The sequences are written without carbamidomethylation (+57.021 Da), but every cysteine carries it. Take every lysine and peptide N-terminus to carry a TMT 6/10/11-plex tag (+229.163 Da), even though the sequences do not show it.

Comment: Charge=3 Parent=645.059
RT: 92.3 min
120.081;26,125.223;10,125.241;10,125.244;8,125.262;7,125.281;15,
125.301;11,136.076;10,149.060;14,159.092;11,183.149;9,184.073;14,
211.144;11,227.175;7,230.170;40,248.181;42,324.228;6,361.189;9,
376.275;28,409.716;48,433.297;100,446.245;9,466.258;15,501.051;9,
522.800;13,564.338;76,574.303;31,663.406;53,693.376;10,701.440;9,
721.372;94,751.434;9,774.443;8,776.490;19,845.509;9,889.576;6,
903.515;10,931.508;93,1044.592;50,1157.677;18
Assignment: TDQFPLLLIVMGK 99%
Modifications: only the fixed ones | Chemical formula: C85[13C]8H155N17[15N]2O22S | Calculated monoisotopic mass: 1932.1524 Da | Explained intensity: 71% | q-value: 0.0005 | From protein: Fas (TNFRSF6) associated factor 1 (FAF1, A0A8C5BS83) | Residues: 463-475 | Order not shown by the fragments: T1-D2, P5-L6
Peak identities:
ion	m/z
imm F	120.081
internal PL-CO	183.149
internal PL	211.144
internal LL	227.175
tag ion	230.170
internal PLL	324.228
y1	376.275
y2	433.297
b2	446.245
y3	564.338
b3	574.303
y4	663.406
a4	693.376
b4	721.372
y5	776.490
y6	889.576
a6	903.515
b6	931.508
b7	1044.592
b8	1157.677

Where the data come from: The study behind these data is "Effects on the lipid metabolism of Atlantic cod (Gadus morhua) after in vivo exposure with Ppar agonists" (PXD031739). The origin of the sample is Gadus morhua. Conditions of this sample: material: liver. Proteins were digested with trypsin. Tandem mass spectra were obtained on Q Exactive by means of HCD fragmentation.